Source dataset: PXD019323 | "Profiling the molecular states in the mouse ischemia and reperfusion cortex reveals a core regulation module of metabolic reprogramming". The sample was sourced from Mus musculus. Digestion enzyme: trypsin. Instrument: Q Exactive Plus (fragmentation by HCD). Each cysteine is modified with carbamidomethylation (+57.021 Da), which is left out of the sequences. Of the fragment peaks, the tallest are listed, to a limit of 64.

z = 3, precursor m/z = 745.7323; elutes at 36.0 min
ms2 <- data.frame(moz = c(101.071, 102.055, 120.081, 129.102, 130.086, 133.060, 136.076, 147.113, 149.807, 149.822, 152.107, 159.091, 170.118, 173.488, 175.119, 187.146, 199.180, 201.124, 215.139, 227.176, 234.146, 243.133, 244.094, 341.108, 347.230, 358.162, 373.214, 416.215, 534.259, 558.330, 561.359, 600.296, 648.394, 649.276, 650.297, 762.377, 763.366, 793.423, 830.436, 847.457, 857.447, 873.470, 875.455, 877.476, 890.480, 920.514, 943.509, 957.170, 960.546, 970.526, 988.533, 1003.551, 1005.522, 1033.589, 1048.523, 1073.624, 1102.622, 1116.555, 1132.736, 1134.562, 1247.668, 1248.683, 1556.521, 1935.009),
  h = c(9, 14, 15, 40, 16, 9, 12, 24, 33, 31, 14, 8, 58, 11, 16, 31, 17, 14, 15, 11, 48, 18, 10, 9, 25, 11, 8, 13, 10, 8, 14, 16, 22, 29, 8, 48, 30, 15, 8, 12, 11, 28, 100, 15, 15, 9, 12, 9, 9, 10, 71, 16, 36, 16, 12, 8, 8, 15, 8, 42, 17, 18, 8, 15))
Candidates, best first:
#1 KFEEDLLLLEDQNSK[hydroxyisobutyryl]LSK (very likely)
Modified residues: hydroxyisobutyrylation on K15
Chemical formula: C99H163N23O35
Mass error: +3.1 ppm
Share of listed intensity explained: 63%
Protein match: Myosin-14 (Myh14, Q6URW6)
Location: 1003-1020
Observed mass: 2234.175 Da
Assignments: {"147.113": "y1", "234.146": "y2", "347.230": "y3", "561.359": "y4", "648.394": "y5", "890.480": "y7", "1005.522": "y8", "1134.562": "y9", "1247.668": "y10", "534.259": "b4", "649.276": "b5", "762.377": "b6", "875.455": "b7", "988.533": "b8", "129.102": "y1-H2O", "130.086": "y1-NH3", "373.214": "y6-NH3 2+", "873.470": "y7-NH3", "1116.555": "y9-H2O", "857.447": "b7-H2O", "970.526": "b8-H2O", "847.457": "a7", "960.546": "a8", "199.180": "int. LL-CO", "201.124": "int. LS", "215.139": "int. LE-CO", "227.176": "int. LL", "243.133": "int. LE", "244.094": "int. DQ", "358.162": "int. EDL", "416.215": "int. NSK[hydroxyisobutyryl]", "101.071": "immonium Q", "102.055": "immonium E", "120.081": "immonium F"}